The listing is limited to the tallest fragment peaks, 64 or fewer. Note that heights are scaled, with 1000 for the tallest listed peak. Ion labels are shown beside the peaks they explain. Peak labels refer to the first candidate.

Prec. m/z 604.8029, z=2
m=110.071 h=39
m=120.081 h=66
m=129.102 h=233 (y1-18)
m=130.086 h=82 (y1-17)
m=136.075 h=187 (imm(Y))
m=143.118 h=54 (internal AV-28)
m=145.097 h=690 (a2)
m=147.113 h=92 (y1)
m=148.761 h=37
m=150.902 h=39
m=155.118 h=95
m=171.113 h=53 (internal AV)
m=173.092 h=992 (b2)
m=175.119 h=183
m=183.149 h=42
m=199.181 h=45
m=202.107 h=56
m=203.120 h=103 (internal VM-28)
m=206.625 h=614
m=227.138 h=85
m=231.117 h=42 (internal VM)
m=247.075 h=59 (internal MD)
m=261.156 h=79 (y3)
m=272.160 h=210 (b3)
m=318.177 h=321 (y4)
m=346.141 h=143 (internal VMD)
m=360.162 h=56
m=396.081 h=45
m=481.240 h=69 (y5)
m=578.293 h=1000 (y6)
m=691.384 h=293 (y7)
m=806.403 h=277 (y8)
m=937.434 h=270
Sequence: TAVMDLPYGGGK
Match confidence: near certain
Alternative assignments: none in contention
Modified residues: none; Formula: C53H85N13O17S; Precursor mass error: +0.4 ppm; Intensity explained: 75%; Organism: Pyrococcus furiosus; Residues whose order the peaks leave open: T1-A2

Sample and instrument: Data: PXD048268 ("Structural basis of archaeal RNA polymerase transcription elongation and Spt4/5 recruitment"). Sample organism: Pyrococcus furiosus. Sample conditions: material: His-tag affinity eluate from cell lysate; genotype: His-tagged rpoD (RNA polymerase subunit D); treatment: pulldown bait: His-tagged RNA polymerase; time: 12 hours growth; medium: half-strength SME with yeast extract, peptone, pyruvate; setting: 95 °C, anaerobic. The proteins had been digested by trypsin. The spectra were recorded on Q Exactive HF.